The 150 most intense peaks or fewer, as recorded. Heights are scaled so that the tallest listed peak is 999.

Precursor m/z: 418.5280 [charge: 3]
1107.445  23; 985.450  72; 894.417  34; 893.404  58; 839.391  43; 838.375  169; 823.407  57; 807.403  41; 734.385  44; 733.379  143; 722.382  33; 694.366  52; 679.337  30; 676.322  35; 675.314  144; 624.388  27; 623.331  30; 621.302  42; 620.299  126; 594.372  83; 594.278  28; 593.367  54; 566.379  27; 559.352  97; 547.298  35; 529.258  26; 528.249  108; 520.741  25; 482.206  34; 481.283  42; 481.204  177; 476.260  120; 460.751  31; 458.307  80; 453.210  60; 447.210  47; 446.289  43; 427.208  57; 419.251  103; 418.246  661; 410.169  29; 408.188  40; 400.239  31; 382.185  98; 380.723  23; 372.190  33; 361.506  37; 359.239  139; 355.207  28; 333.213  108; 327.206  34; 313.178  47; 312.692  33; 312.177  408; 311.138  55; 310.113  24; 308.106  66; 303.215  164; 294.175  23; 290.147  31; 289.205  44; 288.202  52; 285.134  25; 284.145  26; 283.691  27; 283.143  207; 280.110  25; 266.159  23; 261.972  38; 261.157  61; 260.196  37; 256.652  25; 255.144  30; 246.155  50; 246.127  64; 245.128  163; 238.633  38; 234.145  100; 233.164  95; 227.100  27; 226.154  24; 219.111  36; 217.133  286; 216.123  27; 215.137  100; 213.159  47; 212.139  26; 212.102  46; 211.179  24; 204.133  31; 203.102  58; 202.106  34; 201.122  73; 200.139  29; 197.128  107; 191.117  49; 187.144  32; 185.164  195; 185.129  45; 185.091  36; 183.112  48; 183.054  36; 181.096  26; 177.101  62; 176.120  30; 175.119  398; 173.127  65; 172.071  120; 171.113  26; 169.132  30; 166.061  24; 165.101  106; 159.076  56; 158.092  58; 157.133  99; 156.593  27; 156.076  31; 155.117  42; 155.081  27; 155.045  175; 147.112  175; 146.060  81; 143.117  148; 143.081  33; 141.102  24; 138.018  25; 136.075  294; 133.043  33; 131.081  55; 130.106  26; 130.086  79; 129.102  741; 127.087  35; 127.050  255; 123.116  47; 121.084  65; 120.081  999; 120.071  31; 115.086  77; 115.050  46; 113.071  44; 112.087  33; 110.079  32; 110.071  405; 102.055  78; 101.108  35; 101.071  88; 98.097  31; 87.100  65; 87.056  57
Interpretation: GNPFYFTDHR
Confidence: almost certain
Lower-ranked matches: none
Mods: none
Formula: C58H76N16O16
Calculated mass: 1252.5625 Da
Backbone bonds with an ion: 8 of 9
Organism: Homo sapiens
Precursor neutral mass: 1252.562 Da
Fragment assignments: y1+ at 175.119; y2+ at 312.177; y2++ at 156.593; y3+ at 427.208; y4+ at 528.249; y5+ at 675.314; y6+ at 838.375; y7+ at 985.450; y8+++ at 361.506; b2+ at 172.071; y1-NH3+ at 158.092; y3-NH3+ at 410.169; b2-NH3+ at 155.045; internal PFY at 408.188; imm N at 87.056; imm H at 110.071; imm R-NH3 at 112.087; imm F at 120.081; imm Y at 136.075; imm F 13C at 121.084; y1+ 13C at 176.120; y2+ 13C at 313.178; y5+ 13C at 676.322

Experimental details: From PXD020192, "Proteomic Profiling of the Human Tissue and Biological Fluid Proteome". The specimen is from Homo sapiens. Label-free LC-MS/MS profiling of the normal human proteome across histologically normal tissues and organs collected at autopsy, combined with biological fluid data from healthy individuals. Tissues were pooled by tissue type and processed in duplicate; the runs here cover two brain regions. Sample details: material: medulla oblongata; clinical group: normal. Enzyme: trypsin. Instrument used: Q Exactive HF. Fragmentation used: HCD.